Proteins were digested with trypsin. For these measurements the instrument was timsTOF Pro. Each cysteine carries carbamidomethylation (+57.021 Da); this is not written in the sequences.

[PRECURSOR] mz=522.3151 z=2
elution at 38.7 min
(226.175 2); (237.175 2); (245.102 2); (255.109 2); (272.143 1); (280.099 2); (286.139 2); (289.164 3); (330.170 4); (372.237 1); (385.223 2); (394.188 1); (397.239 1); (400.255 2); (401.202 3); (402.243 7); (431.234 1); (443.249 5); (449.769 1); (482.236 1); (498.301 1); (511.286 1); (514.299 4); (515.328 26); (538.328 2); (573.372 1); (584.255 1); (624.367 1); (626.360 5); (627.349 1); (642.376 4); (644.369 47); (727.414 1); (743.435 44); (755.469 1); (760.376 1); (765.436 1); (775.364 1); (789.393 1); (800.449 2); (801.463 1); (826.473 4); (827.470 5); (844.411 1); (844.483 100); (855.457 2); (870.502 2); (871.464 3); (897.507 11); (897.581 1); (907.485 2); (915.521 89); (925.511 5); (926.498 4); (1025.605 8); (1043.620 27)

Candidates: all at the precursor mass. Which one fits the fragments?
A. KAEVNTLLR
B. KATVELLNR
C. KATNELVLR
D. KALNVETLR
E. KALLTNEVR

Choice B (KATVELLNR).

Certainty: 99%
Annotation:
m/z 289.164: y2+
m/z 385.223: y3-NH3+
m/z 400.255: b4+
m/z 401.202: ATVE internal
m/z 402.243: y3+
m/z 443.249: TVEL internal
m/z 498.301: y4-NH3+
m/z 511.286: b5-H2O+
m/z 515.328: y4+
m/z 624.367: b6-H2O+
m/z 626.360: y5-H2O+
m/z 627.349: y5-NH3+
m/z 642.376: b6+
m/z 644.369: y5+
m/z 743.435: y6+
m/z 755.469: b7+
m/z 826.473: y7-H2O+
m/z 827.470: y7-NH3+
m/z 844.483: y7+
m/z 897.507: y8-H2O+
m/z 915.521: y8+
m/z 1043.620: parent+